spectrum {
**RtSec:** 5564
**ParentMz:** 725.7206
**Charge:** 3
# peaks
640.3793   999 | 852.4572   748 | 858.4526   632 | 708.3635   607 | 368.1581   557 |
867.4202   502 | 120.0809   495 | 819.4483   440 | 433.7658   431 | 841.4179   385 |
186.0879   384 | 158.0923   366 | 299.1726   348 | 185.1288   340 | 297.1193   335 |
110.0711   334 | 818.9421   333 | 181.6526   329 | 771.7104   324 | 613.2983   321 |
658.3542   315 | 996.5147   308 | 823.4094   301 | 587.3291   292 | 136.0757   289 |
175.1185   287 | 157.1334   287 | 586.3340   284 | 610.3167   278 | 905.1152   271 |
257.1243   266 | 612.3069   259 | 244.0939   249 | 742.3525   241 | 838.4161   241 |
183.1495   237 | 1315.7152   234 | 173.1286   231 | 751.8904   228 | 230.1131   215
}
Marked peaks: 175.1185 [y1 +R], 586.3340 [y5], 1315.7152 [y11], 658.3542 [y11²⁺], 858.4526 [y15²⁺], 185.1288 [b2 +IA], 158.0923 [y1-NH3], 157.1334 [a2], 120.0809 [imm F]
Candidates, best first:
1. IAFQTIDAPDKEFLSPQVR, probability 0.90
Modified residues: none
Molecular formula: C99H155N25O30
Monoisotopic mass: 2174.1372 Da
Share of listed intensity explained: 22%
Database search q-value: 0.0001
Protein match: Transglutaminase-like domain-containing protein (Rv0790c, I6XWA9)
Measured neutral mass: 2174.140 Da

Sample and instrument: organism=Mycobacterium tuberculosis H37Rv. Enzyme: trypsin. Instrument for these spectra: Orbitrap Eclipse.